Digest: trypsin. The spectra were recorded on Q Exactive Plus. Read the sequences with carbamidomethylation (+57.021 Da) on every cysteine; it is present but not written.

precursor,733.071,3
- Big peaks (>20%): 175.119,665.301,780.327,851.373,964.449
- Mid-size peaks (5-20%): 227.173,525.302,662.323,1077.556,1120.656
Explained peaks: 175.119 = y1 | 227.173 = int II | 525.302 = b5 | 665.301 = y6 | 780.327 = y7 | 851.373 = y8 | 964.449 = y9 | 1120.656 = b11
Proposed sequence: LPQSVKPGSIILIADGSVSCR (90%)
Molecular formula: C95H165N27O30S
Backbone bonds with an ion: 7 of 20
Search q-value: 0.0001
Order taken from the database: L1-V5, K6-I11, G16-C20